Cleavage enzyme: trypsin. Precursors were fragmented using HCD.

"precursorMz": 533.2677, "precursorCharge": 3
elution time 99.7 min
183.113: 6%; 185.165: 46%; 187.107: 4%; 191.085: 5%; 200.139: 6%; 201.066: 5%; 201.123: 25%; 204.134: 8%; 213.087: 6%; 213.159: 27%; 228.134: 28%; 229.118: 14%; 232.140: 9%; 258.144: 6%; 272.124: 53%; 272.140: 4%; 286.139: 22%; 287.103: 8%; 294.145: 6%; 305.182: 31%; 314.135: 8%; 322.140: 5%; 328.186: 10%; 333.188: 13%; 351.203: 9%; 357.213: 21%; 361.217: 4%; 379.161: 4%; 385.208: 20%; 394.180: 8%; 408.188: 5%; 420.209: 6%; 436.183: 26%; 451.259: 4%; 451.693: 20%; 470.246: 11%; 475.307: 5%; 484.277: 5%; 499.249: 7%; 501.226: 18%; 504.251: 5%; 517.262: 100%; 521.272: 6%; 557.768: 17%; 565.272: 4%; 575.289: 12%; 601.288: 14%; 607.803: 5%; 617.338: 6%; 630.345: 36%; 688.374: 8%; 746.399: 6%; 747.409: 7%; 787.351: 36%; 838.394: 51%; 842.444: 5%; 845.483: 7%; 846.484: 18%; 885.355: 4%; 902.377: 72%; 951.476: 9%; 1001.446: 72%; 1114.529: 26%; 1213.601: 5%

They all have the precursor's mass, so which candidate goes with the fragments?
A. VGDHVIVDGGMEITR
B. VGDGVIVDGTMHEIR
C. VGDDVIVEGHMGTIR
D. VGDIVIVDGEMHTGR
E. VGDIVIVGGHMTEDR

Answer: D (VGDIVIVDGEMHTGR).

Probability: 0.90
Peak annotations:
y2 232.14
b3 272.12
GDI internal 286.14
DIV internal 328.19
y3 333.19
a4 357.21
b4 385.21
y7²⁺ 394.18
y8²⁺ 451.69
y4 470.25
b5 484.28
y9²⁺ 501.23
y10²⁺ 557.77
y5 601.29
y7 787.35
y8-NH3 885.36
y8 902.38
y9 1001.45
y10 1114.53
y11 1213.60